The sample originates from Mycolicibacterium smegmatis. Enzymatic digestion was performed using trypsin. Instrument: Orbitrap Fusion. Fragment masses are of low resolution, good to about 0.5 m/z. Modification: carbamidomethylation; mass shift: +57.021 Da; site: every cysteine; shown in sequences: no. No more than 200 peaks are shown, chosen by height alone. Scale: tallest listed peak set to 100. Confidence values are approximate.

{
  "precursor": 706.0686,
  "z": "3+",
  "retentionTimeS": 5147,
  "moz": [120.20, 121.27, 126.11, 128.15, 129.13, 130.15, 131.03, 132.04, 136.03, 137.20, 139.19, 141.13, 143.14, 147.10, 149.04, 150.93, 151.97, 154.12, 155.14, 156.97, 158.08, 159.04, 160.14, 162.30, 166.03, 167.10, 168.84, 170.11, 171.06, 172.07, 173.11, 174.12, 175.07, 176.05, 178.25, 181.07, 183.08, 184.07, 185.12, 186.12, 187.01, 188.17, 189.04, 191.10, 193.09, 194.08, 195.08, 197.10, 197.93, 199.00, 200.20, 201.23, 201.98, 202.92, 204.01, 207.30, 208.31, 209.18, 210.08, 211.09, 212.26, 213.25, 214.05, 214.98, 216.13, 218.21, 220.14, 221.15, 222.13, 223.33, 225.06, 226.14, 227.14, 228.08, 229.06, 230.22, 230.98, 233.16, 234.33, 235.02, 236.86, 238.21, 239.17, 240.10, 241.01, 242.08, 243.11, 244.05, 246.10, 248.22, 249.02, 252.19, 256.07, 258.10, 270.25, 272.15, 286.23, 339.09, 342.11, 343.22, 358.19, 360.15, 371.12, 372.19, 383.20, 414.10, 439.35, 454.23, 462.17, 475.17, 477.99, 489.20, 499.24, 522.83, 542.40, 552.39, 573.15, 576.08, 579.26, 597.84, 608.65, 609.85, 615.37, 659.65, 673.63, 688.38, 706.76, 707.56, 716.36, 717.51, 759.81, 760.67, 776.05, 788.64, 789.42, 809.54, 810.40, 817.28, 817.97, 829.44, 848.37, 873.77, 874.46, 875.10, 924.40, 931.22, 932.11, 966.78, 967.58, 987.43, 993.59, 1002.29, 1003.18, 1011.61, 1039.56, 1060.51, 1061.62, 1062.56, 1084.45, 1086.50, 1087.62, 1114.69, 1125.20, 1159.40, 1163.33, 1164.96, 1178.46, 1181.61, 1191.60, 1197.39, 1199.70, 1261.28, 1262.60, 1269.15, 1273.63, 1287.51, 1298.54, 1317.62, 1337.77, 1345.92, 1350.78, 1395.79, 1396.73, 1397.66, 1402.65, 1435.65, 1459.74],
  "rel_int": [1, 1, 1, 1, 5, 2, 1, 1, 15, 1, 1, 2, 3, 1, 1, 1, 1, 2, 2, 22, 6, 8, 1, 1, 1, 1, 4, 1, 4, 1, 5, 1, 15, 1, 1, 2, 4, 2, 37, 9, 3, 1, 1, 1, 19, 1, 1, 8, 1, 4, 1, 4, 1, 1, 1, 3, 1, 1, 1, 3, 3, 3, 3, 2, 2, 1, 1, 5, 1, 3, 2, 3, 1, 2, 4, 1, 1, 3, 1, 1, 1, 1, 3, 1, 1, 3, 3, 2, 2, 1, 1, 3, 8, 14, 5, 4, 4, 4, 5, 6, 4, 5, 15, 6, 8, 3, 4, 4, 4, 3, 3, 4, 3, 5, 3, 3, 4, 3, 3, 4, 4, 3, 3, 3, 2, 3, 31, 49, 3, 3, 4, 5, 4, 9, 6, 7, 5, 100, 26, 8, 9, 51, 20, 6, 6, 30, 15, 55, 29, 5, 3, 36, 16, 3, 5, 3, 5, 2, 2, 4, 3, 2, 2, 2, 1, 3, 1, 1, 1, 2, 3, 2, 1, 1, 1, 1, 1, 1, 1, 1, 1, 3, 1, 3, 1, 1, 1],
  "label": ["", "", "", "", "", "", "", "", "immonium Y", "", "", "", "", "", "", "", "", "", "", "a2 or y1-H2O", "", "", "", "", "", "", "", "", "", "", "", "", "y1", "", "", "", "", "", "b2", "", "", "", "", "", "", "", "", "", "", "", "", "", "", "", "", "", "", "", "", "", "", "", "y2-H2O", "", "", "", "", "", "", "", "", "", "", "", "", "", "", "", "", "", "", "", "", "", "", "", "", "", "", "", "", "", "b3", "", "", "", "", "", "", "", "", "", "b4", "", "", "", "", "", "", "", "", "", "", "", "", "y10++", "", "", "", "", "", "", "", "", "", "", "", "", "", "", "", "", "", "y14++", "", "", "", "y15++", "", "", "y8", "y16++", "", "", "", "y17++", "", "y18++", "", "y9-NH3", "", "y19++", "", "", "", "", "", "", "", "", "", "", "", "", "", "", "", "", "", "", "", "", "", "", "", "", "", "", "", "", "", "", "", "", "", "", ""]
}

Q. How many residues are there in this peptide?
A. 20 residues long.

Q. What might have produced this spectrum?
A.
  IAADIGYPVLVRPSYVLGGR	firm